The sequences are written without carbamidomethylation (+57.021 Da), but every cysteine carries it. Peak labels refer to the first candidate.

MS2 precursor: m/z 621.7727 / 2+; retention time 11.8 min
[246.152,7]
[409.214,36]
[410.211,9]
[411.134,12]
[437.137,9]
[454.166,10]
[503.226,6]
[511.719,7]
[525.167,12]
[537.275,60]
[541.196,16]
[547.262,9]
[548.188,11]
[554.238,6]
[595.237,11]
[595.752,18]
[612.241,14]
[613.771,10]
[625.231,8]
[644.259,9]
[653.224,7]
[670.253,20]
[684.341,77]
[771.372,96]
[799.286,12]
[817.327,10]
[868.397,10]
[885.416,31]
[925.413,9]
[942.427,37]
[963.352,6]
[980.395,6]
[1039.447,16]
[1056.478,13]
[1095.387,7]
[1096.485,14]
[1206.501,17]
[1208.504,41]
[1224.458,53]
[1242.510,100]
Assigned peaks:
ion	m/z
y2	246.152
y3	409.214
b5-H2O	454.166
y4	537.275
b6-H2O	541.196
y5	684.341
y6	771.372
y7-NH3	868.397
y7	885.416
y8-NH3	925.413
y8	942.427
y9-NH3	1039.447
y9	1056.478
y10-NH3	1096.485
Candidates, best first:
* EGNGNSFQYAR [almost certain]
Intensity explained: 50%
Cleavages seen: 8 of 10
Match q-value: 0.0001
Protein match: 1,4-alpha-glucan-branching enzyme (PDIGIT_LOCUS4141, A0A9W4U7Z1)
Residues: 552-562
Organism: Periconia digitata
Stretches of unproven order: E1-G2, A10-R11

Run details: The sample comes from Periconia digitata. Sample conditions: strain: Y3 (CNCM I-4278); material: mycelium. The digesting enzyme was trypsin. Analysis was carried out on timsTOF Pro.